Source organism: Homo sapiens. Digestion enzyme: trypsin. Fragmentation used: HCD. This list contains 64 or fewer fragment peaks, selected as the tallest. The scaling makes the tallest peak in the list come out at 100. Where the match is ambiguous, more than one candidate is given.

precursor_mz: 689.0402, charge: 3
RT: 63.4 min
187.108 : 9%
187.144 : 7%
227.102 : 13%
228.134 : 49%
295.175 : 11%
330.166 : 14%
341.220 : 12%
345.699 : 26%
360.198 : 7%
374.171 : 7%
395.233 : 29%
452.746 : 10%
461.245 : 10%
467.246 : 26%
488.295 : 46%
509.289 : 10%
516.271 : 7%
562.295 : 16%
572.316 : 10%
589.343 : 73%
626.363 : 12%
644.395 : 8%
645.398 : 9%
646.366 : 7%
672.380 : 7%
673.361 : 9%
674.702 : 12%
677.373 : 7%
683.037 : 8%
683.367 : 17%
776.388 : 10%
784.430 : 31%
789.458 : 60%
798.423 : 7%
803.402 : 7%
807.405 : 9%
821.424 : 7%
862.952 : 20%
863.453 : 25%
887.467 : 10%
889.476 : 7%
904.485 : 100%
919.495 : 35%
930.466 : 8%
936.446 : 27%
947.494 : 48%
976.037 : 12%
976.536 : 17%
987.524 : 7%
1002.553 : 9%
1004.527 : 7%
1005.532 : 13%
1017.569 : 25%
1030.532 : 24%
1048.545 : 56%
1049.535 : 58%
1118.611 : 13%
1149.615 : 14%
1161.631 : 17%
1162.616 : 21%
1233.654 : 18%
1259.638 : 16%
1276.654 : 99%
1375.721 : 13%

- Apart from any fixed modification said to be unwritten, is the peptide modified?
  Affirmative: carbamylation on the N-terminus.

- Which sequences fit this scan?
  (carb)-ALLERTGYTLDVTTGQRK
Match probability: 99%

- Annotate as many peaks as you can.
  228.134 [b2]; 295.175 [y5++]; 330.166 [internal TLD]; 341.220 [b3]; 345.699 [y6++]; 395.233 [y7++]; 452.746 [y8++]; 488.295 [y4]; 509.289 [y9++]; 572.316 [y5-NH3]; 589.343 [y5]; 626.363 [b5]; 672.380 [y6-H2O]; 673.361 [y6-NH3]; 683.037 [precursor-H2O+++]; 683.367 [precursor-NH3+++]; 784.430 [b7]; 789.458 [y7]; 798.423 [y14++]; 862.952 [y15++]; 863.453 [y15++ isotope]; 887.467 [y8-NH3]; 904.485 [y8]; 919.495 [y16++]; 930.466 [b8-NH3]; 947.494 [b8]; 976.037 [y17++]; 976.536 [y17++ isotope]; 1017.569 [y9]; 1030.532 [b9-H2O]; 1048.545 [b9]; 1118.611 [y10]; 1161.631 [b10]; 1259.638 [b11-NH3]; 1276.654 [b11]; 1375.721 [b12]

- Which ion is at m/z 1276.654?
  The peak at m/z 1276.654 is b11: the first 11 residues (ALLERTGYTLD), charge 1+.

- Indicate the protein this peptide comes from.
  Heterogeneous nuclear ribonucleoprotein Q (SYNCRIP, O60506), residues 126 to 143; number of other genes with the same peptide: 1.